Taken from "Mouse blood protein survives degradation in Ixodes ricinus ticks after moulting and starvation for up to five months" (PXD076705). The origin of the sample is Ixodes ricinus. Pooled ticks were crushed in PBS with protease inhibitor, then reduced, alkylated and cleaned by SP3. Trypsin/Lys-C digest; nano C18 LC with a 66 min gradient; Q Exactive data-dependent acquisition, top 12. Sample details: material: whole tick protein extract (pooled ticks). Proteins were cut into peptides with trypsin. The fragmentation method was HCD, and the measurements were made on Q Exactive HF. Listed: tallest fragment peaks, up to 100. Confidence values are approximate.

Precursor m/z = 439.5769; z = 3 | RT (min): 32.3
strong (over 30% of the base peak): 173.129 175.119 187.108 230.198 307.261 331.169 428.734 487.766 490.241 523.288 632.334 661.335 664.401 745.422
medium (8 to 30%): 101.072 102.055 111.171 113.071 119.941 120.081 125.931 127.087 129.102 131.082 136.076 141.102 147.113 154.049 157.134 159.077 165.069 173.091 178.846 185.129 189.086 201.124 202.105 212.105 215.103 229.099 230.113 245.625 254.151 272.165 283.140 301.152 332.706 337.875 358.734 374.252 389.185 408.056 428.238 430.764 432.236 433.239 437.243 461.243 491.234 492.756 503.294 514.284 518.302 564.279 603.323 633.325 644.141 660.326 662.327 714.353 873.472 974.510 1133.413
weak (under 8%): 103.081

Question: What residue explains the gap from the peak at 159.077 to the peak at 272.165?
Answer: Difference 113.088, in line with leucine or isoleucine (L/I) (residue mass 113.084).

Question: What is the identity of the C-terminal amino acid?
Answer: R (arginine).

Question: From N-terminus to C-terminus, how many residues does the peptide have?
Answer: It has 12 residues.

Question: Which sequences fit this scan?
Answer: ASLATQLEEAKR
Match confidence: 0.99

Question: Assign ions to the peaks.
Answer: y1 175.119, y3 374.252, y4 503.294, y5 632.334, y6 745.422, y7 873.472, y7 2+ 437.243, y8 2+ 487.766, y9 2+ 523.288, b2 159.077, b3 272.165, y7-H2O 2+ 428.238, y7-NH3 2+ 428.734, y9-H2O 2+ 514.284, b3-H2O 254.151, a2 131.082, int ATQ-H2O 283.140, int ATQ 301.152, Imm-Q 101.072, Imm-E 102.055